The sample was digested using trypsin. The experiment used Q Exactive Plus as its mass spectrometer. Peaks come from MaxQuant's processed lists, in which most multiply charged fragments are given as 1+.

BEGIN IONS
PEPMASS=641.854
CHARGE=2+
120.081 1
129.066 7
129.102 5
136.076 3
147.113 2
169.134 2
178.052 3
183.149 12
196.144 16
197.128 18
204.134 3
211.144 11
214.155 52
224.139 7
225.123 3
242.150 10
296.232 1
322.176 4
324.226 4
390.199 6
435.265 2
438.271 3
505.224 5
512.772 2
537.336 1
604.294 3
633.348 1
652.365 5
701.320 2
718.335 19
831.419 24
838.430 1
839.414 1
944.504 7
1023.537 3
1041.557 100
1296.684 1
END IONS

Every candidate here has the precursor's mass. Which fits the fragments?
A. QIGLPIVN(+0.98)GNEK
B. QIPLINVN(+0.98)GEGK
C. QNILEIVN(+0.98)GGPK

Best fit: B

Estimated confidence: 0.99
Assigned peaks:
y1-H2O: 129.10
y1: 147.11
internal IP-CO: 183.15
y2: 204.13
internal IP: 211.14
a2: 214.16
b2-H2O: 224.14
b2-NH3: 225.12
b2: 242.15
b3-NH3: 322.18
internal IPL: 324.23
y4: 390.20
internal PLIN: 438.27
y5: 505.22
y10-NH3(2+): 512.77
internal PLINV: 537.34
y6: 604.29
internal PLINVN(+0.98): 652.37
y7: 718.34
y8: 831.42
y9: 944.50
y10-H2O: 1023.54
y10: 1041.56